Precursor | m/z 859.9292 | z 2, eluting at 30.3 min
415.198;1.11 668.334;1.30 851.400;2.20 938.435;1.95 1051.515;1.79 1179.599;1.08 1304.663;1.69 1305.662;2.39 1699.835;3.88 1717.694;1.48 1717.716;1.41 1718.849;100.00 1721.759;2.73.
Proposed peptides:
#1 DKGNPGVISGFTQDQR (90%)
Mods: none; Error: +3.2 ppm; Intensity explained: 91%; From protein: M13 family peptidase (D1632_14295, A0A3M7L7M8); Protein's organism: Chryseobacterium nematophagum; Precursor neutral mass: 1717.844 Da; Residues whose order the peaks leave open: D1-N4, P5-V7, G10-R16
Ion assignments: 851.400 -> y7 | 938.435 -> y8 | 1051.515 -> y9 | 1304.663 -> y12 | 415.198 -> b4 | 668.334 -> b7 | 1718.849 -> parent | 1305.662 -> y12 iso1

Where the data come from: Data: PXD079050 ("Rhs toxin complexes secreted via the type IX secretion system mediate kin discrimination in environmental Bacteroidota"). Source organism: Chryseobacterium nematophagum. Sample details: material: culture supernatant (secreted proteins); time: overnight culture; extract: TCA precipitation. The protease here was trypsin. Tandem mass spectra were obtained on timsTOF HT.